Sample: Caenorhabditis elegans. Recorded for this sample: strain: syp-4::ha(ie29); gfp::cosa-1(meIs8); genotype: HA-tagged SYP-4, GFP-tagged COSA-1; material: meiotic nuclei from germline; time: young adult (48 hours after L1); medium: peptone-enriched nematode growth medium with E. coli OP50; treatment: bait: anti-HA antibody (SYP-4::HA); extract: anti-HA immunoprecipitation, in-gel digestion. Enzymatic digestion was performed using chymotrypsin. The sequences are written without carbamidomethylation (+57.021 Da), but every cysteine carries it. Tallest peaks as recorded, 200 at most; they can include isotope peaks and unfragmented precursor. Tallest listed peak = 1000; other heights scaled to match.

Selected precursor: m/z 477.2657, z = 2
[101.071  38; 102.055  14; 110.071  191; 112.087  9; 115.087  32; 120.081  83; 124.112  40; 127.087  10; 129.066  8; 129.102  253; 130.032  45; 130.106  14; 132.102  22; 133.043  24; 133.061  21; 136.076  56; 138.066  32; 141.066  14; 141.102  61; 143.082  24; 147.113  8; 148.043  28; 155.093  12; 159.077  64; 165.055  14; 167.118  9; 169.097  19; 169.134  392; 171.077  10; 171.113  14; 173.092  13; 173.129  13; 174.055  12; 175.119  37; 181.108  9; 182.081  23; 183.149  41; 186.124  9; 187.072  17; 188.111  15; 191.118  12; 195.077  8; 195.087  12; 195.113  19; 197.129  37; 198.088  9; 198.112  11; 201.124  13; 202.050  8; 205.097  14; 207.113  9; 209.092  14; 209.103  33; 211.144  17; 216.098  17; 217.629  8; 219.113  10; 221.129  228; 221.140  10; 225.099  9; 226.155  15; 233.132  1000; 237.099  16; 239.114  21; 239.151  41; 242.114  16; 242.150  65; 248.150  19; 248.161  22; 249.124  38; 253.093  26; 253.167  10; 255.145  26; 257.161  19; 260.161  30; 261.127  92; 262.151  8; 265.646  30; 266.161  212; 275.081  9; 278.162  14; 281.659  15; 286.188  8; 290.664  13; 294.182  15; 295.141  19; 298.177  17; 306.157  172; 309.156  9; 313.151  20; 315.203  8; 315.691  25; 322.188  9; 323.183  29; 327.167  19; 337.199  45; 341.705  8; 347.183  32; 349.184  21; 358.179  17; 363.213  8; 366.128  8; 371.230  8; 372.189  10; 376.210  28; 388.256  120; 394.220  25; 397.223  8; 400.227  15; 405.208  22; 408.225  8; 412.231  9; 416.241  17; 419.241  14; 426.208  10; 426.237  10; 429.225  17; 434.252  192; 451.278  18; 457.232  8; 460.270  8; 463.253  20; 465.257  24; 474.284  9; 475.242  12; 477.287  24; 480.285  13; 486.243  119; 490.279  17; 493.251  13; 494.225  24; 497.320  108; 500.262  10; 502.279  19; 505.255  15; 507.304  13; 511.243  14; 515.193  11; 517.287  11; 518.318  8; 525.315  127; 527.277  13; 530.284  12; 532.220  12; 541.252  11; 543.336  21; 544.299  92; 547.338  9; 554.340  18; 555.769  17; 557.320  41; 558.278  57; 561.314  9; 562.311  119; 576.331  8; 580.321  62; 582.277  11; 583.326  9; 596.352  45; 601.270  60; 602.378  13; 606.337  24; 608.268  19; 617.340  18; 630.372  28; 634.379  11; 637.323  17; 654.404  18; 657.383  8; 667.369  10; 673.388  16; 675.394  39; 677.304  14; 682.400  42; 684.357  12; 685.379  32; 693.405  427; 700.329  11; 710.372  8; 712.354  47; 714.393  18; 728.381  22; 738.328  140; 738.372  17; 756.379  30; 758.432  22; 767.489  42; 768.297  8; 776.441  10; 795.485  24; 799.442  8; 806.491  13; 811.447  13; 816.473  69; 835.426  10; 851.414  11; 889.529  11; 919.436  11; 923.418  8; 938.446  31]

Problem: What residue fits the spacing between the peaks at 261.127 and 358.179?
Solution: Gap 97.052: proline (P), residue mass 97.053.

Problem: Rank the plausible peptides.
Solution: M[Oxidation]LPAHKQL 99%

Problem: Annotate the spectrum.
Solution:
| m/z | ion |
|---|---|
| 101.071 | imm(Q) |
| 110.071 | imm(H) |
| 132.102 | y1 |
| 197.129 | b2-CH4SO |
| 233.132 | a2 |
| 242.150 | y2-H2O |
| 260.161 | y2 |
| 261.127 | b2 |
| 294.182 | b3-CH4SO |
| 306.157 | int(PAH) |
| 337.199 | int(AHK) |
| 358.179 | b3 |
| 371.230 | y3-NH3 |
| 388.256 | y3 |
| 394.220 | int(HKQ) |
| 419.241 | int(LPAH) |
| 434.252 | int(PAHK) |
| 465.257 | int(AHKQ) |
| 502.279 | b5-CH4SO |
| 507.304 | y4-H2O |
| 525.315 | y4 |
| 562.311 | int(PAHKQ) |
| 596.352 | y5 |
| 630.372 | b6-CH4SO |
| 693.405 | y6 |
| 758.432 | b7-CH4SO |
| 806.491 | y7 |

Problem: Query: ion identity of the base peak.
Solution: The ion observed at m/z 233.132 is a2. It represents the first 2 residues (ML), charge 1+, minus CO.

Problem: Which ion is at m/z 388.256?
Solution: Ion y3 is the peak at m/z 388.256: the last 3 residues (KQL), charge 1+.

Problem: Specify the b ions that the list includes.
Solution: b2 and b3.

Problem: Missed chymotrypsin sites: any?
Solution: The peptide contains none.